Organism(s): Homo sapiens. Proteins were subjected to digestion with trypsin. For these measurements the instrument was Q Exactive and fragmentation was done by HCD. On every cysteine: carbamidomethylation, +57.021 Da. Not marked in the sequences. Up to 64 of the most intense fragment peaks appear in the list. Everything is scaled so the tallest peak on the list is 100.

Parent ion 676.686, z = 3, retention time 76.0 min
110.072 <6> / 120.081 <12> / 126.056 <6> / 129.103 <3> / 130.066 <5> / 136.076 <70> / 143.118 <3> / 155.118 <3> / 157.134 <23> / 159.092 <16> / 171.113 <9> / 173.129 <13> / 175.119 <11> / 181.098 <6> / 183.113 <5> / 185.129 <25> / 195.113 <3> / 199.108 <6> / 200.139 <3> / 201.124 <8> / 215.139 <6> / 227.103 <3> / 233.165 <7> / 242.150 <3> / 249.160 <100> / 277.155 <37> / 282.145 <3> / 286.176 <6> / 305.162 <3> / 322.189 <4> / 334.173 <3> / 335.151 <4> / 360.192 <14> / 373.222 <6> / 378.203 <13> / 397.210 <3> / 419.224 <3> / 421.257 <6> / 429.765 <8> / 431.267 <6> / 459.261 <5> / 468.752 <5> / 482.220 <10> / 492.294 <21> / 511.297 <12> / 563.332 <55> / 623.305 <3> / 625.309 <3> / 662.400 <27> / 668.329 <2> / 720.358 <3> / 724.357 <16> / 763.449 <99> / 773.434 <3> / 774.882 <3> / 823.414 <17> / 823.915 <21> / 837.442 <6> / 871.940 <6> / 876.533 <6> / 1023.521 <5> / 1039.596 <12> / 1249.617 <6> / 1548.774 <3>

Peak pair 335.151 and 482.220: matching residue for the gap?
Gap 147.069: phenylalanine (F), residue mass 147.068.

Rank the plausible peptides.
ALTPPPTTPEWIK(gg)FCR (confident)

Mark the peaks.
imm. F (120.081); a2 (157.134); imm. W (159.092); y1 (175.119); b2 (185.129); b3 (286.176); y2 (335.151); internal-PPTT (397.210); y5++ (419.224); y3 (482.220); internal-PPTTPE (623.305); y8++ (625.309); y4 (724.357); y11++ (774.882); y12++ (823.414); y12++ iso1 (823.915); y5 (837.442); y13++ (871.940); y6 (1023.521); y8 (1249.617); y11 (1548.774)

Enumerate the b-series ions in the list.
b2 and b3.

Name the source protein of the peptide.
Sodium/potassium-transporting ATPase subunit alpha-1 (ATP1A1, P05023), residues 79 to 94.

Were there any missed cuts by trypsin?
Missed sites: 0.

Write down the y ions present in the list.
y1, y2, y3, y4, y5, y6, y8, y11, y12 and y13.